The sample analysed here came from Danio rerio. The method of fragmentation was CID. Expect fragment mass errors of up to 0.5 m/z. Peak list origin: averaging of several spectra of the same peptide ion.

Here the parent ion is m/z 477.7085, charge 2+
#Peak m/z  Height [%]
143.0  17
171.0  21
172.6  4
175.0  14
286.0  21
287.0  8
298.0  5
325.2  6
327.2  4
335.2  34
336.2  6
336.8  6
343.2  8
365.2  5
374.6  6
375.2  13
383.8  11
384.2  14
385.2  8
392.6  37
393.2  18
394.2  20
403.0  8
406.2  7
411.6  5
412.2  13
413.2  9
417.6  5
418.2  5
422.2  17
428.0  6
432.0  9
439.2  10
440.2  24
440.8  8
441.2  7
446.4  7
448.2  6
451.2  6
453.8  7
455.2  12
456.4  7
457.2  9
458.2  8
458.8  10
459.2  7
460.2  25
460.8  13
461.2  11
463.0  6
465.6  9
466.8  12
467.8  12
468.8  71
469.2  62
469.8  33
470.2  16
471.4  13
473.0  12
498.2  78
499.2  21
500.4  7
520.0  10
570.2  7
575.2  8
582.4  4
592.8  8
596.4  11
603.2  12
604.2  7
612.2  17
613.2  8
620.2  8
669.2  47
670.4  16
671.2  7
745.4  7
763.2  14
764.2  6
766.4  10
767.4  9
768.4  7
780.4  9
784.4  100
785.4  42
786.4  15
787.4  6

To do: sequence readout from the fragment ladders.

Precursor neutral mass is 953.402 Da (m/z 477.7085, charge state 2+).

For the y series, read from the C-terminus and start from water plus a proton (19.018):
y1 175.0: +156.0 = R
y3 498.2: +323.2 = a gap that could be H + W
y4 612.2: +114.0 = N
y5 669.2: +57.0 = G
y6 784.4: +115.2 = D
Last y ion to MH+: 170.0 = a gap that could be A + V, or G + L/I

From a start of one proton (1.007), the b ions read from the N-terminal end:
b2 171.0: +170.0 = a gap that could be A + V, or G + L/I
b3 286.0: +115.0 = D
b4 343.2: +57.2 = G
b5 457.2: +114.0 = N
b6 620.2: +163.0 = Y
b? 780.4: +160.2 = a gap that could be C + G
Last b ion to whole peptide (MH+, less water): 156.0 = R

Sequence with mass gaps: {170.0}DGNY{160.2}R.

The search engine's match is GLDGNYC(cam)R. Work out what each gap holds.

170.0: GL, 170.106 by calculation
160.2: C(cam), 160.031 by calculation
The peptide's calculated mass is 953.403 Da.

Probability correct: 0.99
Peak assignments: y1 (175.0), y3 (498.2), y4 (612.2), y5 (669.2), y6 (784.4), y6++ (392.6), b2 (171.0), b3 (286.0), b4 (343.2), b5 (457.2), b6 (620.2), b7 (780.4), b4-H2O (325.2), b5-H2O (439.2), b6-NH3 (603.2), b7-NH3 (763.2), a2 (143.0), y2 or y5++ (335.2), b5-NH3 or y7-H2O++ (440.2), p-H2O++ (468.8), y3 M+1 (499.2), y4 M+1 (613.2), b7-NH3 M+1 (764.2), y6 M+1 (785.4)